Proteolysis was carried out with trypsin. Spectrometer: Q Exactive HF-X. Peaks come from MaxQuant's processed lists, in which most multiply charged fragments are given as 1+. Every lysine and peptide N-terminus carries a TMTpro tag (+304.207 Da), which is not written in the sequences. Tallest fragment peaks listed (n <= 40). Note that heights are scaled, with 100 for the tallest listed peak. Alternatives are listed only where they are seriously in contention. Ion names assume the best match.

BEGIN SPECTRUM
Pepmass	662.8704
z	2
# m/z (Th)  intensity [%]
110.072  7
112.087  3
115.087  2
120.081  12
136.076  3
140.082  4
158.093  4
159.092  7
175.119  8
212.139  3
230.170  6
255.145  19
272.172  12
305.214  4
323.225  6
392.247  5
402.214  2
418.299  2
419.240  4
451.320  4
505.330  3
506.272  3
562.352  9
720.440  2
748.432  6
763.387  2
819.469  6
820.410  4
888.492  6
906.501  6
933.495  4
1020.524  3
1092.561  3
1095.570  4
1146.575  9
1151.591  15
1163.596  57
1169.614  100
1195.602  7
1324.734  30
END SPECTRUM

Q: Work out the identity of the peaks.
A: 1324.734 (prec), 255.145 (y2-NH3), 120.081 (immonium F), 272.172 (y2), 562.352 (b3), 175.119 (y1), 159.092 (immonium W), 888.492 (b6-H2O), 819.469 (b5), 906.501 (b6), 748.432 (b4), 392.247 (b1), 305.214 (intact tag), 820.410 (y7), 419.240 (y3), 933.495 (y8), 158.093 (y1-NH3), 506.272 (y4), 112.087 (immonium R-NH3), 505.330 (b2), 402.214 (y3-NH3), 720.440 (a4), 763.387 (y6)

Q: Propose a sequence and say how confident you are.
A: SLGWASFPR [firm, 99%]

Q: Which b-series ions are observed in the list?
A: b1, b2, b3, b4, b5 and b6.